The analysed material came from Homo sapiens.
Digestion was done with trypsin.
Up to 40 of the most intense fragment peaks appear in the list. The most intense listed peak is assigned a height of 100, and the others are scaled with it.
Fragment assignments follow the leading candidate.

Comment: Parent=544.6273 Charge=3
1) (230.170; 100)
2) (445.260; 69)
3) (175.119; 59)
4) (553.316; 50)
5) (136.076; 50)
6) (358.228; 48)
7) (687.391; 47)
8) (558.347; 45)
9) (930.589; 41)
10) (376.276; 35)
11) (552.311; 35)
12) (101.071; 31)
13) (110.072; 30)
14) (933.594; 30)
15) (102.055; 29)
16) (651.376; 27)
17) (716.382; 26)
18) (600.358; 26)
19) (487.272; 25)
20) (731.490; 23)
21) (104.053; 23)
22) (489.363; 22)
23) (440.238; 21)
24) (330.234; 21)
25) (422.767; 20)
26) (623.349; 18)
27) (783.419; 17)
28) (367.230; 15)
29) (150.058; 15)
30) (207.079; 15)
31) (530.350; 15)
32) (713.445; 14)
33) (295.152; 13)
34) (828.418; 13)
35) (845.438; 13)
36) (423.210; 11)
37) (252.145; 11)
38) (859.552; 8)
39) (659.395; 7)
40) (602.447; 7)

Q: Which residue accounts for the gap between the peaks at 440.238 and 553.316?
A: A difference of 113.078 is observed; it matches leucine or isoleucine (L/I), residue mass 113.084.

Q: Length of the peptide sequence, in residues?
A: 11 residues in total.

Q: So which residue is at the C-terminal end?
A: Arginine, R.

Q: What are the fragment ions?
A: 230.17 is tag ion | 445.26 is b2 | 175.12 is y1 | 553.32 is y4 | 136.08 is Imm-Y | 358.23 is b1 | 687.39 is b4 | 558.35 is b3 | 101.07 is Imm-Q | 110.07 is Imm-H | 102.06 is Imm-E | 716.38 is y5 | 440.24 is y3 | 330.23 is a1 | 530.35 is a3 | 295.15 is y2-NH3 | 423.21 is y3-NH3 | 659.40 is a4

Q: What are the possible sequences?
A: [+229.1629]-QSLETQYLQHR
Certainty: almost certain, 99%

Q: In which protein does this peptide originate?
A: Serine/threonine-protein kinase SIK2 (SIK2, Q9H0K1), residues 673 to 683.

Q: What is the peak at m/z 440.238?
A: The signal at m/z 440.238 corresponds to y3, namely the last 3 residues (QHR), charge 1+.